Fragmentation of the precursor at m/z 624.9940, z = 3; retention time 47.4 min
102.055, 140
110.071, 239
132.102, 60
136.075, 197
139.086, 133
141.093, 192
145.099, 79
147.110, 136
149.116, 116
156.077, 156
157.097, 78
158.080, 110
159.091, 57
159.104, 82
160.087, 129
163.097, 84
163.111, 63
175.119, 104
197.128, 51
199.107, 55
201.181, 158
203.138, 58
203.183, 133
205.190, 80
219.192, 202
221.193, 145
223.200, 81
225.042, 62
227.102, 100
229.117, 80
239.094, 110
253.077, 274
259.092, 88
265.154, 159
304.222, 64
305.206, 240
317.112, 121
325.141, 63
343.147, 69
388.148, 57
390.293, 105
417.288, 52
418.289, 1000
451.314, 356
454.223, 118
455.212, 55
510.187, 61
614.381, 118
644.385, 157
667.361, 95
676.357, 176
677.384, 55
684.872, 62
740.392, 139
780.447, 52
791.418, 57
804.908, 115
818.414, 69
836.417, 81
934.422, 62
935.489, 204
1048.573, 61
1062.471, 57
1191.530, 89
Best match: (itraq8)-LPEVQLDHDQEFV
Confidence in the match: 55%
Not ruled out: none
Neutral mass: 1871.960 Da
Matched peaks: 265.15 [y2], 418.29 [b1], 644.39 [b3], 676.36 [b9(2+)], 740.39 [b10(2+)], 804.91 [b11(2+)], 667.36 [b9-H2O(2+)], 390.29 [a1], 102.06 [Imm-E], 110.07 [Imm-H]

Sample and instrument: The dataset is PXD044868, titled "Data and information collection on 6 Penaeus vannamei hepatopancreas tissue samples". Source organism: Penaeus vannamei. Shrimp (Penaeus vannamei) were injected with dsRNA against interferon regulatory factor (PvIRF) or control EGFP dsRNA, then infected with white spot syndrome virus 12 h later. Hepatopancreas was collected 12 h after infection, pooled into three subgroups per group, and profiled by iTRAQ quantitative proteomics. Sample conditions: material: hepatopancreas; treatment: white spot syndrome virus infection; time: 12 h post infection. Digestion protease: trypsin. The mass spectrometer used for acquisition was Q Exactive HF.